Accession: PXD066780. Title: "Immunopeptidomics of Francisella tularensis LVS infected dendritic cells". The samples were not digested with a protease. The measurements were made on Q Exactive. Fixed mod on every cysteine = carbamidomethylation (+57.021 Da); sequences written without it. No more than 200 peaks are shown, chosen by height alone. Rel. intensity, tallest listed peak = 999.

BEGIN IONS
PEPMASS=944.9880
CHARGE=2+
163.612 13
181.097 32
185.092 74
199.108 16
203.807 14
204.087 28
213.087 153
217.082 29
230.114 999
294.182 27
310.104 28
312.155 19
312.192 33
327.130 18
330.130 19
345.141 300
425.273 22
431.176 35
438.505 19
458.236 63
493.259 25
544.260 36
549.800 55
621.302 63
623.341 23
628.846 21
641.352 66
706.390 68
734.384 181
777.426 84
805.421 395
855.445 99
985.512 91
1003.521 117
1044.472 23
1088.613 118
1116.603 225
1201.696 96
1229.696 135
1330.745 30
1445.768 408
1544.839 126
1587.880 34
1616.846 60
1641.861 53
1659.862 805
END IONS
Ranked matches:
1. EATRYLAPTILTDVDPN	almost certain
Precursor error: +1.9 ppm | Matched intensity: 91% | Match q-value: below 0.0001 | Precursor neutral mass: 1887.961 Da | Stretches of unproven order: E1-R4, P8-T9, P16-N17
Marked peaks: 181.097 internal-PT-H2O, 199.108 internal-PT, 213.087 y2-NH3+, 217.082 internal-TD, 230.114 y2+, 294.182 internal-PTI-H2O, 312.155 internal-VDP, 312.192 internal-PTI, 327.130 y3-H2O+, 330.130 internal-DVD, 345.141 y3+, 425.273 internal-PTIL, 431.176 internal-TDVD, 458.236 b4+, 493.259 b9-H2O++, 549.800 b10-H2O++, 621.302 b5+, 641.352 internal-PTILTD, 706.390 a6+, 734.384 b6+, 777.426 a7+, 805.421 b7+, 985.512 b9-H2O+, 1003.521 b9+, 1088.613 a10+, 1116.603 b10+, 1201.696 a11+, 1229.696 b11+, 1330.745 b12+, 1445.768 b13+, 1544.839 b14+, 1641.861 b15-H2O+, 1659.862 b15+